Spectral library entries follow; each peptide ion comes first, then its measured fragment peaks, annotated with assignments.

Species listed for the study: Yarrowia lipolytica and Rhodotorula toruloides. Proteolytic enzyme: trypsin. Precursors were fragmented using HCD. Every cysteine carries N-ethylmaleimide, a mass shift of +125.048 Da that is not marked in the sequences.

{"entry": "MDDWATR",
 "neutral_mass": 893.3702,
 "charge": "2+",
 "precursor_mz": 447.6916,
 "MZ": [120.0803, 126.0541, 136.0751, 147.1115, 158.0924, 159.0909, 174.0573, 175.1180, 178.3122, 178.3273, 187.1438, 200.1016, 201.0683, 219.0787, 230.0461, 247.0739, 248.1594, 258.6319, 259.1393, 265.1197, 272.1714, 274.1175, 276.1656, 302.1131, 330.1784, 347.2026, 348.1982, 362.1011, 417.1393, 423.6893, 430.1749, 438.6843, 490.3947, 502.1746, 516.2565, 520.1850, 533.2820, 533.3757, 542.6178, 630.3027, 648.3083, 649.2997, 745.3250, 763.3347, 773.3165, 880.9130],
 "RelativeIntensity": [17, 18, 27, 10, 14, 65, 91, 85, 20, 12, 13, 11, 126, 146, 21, 173, 48, 12, 33, 16, 46, 31, 96, 26, 20, 282, 14, 130, 14, 45, 14, 16, 11, 29, 15, 22, 458, 19, 12, 20, 696, 20, 50, 999, 51, 10],
 "annotation": ["", "", "", "", "y1-NH3", "imm W", "", "y1", "", "", "", "", "", "a2", "", "b2", "", "y4-NH3 2+", "y2-NH3", "", "", "internal-DW-CO", "y2", "internal-DW", "y3-NH3", "y3", "", "b3", "internal-DDW", "", "", "prec-H2O 2+", "", "", "y4-NH3", "", "y4", "", "", "y5-H2O", "y5", "", "y6-H2O", "y6", "", ""]}
Posterior probability: 0.99

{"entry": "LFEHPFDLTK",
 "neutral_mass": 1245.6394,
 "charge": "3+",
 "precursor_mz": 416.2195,
 "MZ": [110.0705, 120.0800, 129.1014, 130.0854, 147.1120, 156.0757, 166.0600, 176.0807, 178.3102, 178.3273, 199.1794, 217.1332, 221.1026, 233.1638, 235.1191, 239.1132, 248.1591, 249.0969, 249.1236, 250.0833, 261.1592, 267.1080, 277.1175, 295.1036, 355.9249, 360.1554, 360.6997, 361.2437, 370.1859, 378.1527, 396.1677, 414.1765, 420.2240, 429.2289, 445.2440, 473.2395, 476.2720, 479.2035, 484.7436, 493.7502, 497.2169, 499.2611, 527.2605, 549.7665, 556.2787, 567.2845, 567.3849, 574.2864, 592.2945, 605.3124, 623.3395, 626.2451, 689.3766, 702.3834, 717.3689, 720.3920, 721.4044, 773.3261, 839.4398, 857.4489, 858.4050, 886.4081, 969.4501, 987.4573],
 "RelativeIntensity": [314, 330, 96, 96, 141, 32, 21, 20, 28, 24, 21, 43, 87, 215, 44, 30, 94, 194, 84, 25, 35, 230, 47, 49, 18, 147, 122, 120, 19, 21, 62, 284, 80, 458, 39, 76, 72, 20, 117, 90, 21, 18, 23, 19, 46, 557, 28, 44, 22, 38, 129, 18, 21, 47, 40, 999, 26, 90, 52, 97, 28, 103, 33, 30],
 "annotation": ["imm H", "imm F", "y1-H2O", "y1-NH3", "y1", "", "", "", "", "", "", "", "", "a2", "internal-HP", "internal-EH-CO", "y2", "internal-EH-H2O", "internal-FE-CO", "", "b2", "internal-EH", "internal-FE", "", "", "internal-PFD", "y6 2+", "y3", "", "", "internal-FEH-H2O", "internal-FEH", "y7-H2O 2+", "y7 2+", "", "internal-PFDL", "y4", "", "y8-H2O 2+", "y8 2+", "internal-HPFD", "", "b4", "", "", "y9 2+", "", "internal-PFDLT", "", "", "y5", "", "", "y6-H2O", "", "y6", "", "", "y7-H2O", "y7", "", "b7", "", ""]}
Posterior probability: 0.99